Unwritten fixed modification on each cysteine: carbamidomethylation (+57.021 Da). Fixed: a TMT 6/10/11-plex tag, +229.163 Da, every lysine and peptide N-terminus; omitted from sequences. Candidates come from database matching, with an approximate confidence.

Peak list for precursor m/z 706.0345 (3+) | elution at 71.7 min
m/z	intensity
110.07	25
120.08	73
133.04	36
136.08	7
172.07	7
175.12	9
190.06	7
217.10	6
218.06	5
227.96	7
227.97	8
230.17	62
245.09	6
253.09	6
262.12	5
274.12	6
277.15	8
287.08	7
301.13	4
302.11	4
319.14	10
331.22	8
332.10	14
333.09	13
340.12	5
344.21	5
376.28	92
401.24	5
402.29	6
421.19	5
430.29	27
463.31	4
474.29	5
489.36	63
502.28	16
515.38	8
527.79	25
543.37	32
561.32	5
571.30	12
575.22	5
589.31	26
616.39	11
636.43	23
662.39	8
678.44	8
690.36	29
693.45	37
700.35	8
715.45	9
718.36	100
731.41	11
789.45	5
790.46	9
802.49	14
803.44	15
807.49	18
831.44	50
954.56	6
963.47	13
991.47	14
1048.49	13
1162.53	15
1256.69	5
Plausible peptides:
- NGTSELCGNFNGFIK 99%
Modified residues: only the fixed ones; Elemental formula: C87[13C]8H148N22[15N]2O28S; Calculated mass: 2115.0825 Da; Matched intensity: 71%; Bonds covered: 14 of 14
Ions assigned: 120.08 [imm. F]; 133.04 [imm. C(cam)]; 172.07 [internal-GN]; 190.06 [internal-CG-CO]; 218.06 [internal-CG]; 230.17 [cleaved tag]; 262.12 [internal-NF]; 319.14 [internal-GNF]; 332.10 [internal-CGN]; 344.21 [b1]; 376.28 [y1]; 401.24 [b2]; 474.29 [a3]; 489.36 [y2]; 502.28 [b3]; 561.32 [a4]; 571.30 [b4-H2O]; 589.31 [b4]; 636.43 [y3]; 690.36 [a5]; 693.45 [y4]; 718.36 [b5]; 790.46 [y5-NH3]; 803.44 [a6]; 807.49 [y5]; 831.44 [b6]; 954.56 [y6]; 963.47 [a7]; 991.47 [b7]; 1048.49 [b8]; 1162.53 [b9]

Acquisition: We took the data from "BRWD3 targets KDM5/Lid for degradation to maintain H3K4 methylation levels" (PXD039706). This sample is of Drosophila melanogaster origin. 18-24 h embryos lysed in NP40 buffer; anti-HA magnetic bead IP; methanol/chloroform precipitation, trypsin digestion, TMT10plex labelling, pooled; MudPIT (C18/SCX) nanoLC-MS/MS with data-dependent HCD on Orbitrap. The digesting enzyme was trypsin. Instrument and fragmentation method: Orbitrap Fusion, HCD.